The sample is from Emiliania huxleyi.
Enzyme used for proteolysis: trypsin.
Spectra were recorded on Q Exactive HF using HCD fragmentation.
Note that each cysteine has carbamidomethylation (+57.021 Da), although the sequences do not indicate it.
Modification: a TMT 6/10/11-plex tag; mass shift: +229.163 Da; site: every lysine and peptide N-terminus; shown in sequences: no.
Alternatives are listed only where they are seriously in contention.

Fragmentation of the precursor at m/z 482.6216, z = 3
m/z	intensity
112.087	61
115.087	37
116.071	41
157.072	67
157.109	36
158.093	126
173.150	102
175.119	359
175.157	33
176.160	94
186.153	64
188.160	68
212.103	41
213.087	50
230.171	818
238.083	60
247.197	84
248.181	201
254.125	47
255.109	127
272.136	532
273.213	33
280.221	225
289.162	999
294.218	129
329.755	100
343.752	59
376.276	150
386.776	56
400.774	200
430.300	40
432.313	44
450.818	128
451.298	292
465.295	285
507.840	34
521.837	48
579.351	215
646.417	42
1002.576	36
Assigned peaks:
- 175.119: y1 +R
- 289.162: y2 +N
- 254.125: y6^3+
- 294.218: b1^2+ +K
- 343.752: b2^2+ +V
- 400.774: b3^2+ +N
- 465.295: b4^2+ +E
- 521.837: b5^2+ +I
- 579.351: b6^2+ +D
- 157.109: y1-18
- 158.093: y1-17
- 272.136: y2-17
- 112.087: immonium R-17
- 230.171: whole tag
Interpretation: KVNEIDNR
Match confidence: 99%
Could also be: n/a
Mods: only the fixed ones
Molecular formula: C56[13C]8H110N16[15N]2O19
Error: +1.8 ppm
Share of listed intensity explained: 63%
Cleavages seen: 7 of 7
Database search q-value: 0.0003
Order taken from the database: none